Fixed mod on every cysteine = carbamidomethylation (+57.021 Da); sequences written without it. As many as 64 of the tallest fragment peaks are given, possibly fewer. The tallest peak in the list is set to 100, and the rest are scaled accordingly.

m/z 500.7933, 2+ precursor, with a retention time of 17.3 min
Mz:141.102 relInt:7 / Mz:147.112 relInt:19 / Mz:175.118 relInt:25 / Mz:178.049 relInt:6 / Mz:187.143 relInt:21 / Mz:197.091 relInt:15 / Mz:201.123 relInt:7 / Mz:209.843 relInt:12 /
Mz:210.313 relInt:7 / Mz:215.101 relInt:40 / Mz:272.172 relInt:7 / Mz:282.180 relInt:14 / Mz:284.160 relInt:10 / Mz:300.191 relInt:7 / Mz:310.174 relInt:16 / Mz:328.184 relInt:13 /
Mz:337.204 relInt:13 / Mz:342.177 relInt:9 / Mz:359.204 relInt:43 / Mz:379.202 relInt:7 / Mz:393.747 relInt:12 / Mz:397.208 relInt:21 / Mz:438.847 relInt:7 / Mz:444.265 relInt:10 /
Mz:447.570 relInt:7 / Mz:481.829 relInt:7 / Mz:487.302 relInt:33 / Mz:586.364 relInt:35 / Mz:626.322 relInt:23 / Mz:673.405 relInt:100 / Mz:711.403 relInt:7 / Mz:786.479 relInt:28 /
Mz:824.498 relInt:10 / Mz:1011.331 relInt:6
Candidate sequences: {"[Acetyl]-ATLSVKPSR": "99%"}
PTMs: acetylation on the N-terminus | Elemental formula: C43H77N13O14 | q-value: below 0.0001 | Organism: Homo sapiens | Order not fixed by the main ion series: P7-S8
Marked peaks: y1+ (175.12); b2-H2O+ (197.09); internal LS (201.12); b2+ (215.10); a3+ (300.19); b3-H2O+ (310.17); b3+ (328.18); y6++ (337.20); y3-NH3+ (342.18); y3+ (359.20); y7++ (393.75); b4-H2O+ (397.21); y8++ (444.27); y4+ (487.30); y5+ (586.36); y6+ (673.41); y7+ (786.48)

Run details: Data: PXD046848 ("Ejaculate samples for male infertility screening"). Sample organism: Homo sapiens. Sample conditions: material: spermatozoa; clinical group: healthy normozoospermic fertile. Enzyme: trypsin. Spectra were acquired on Q Exactive HF.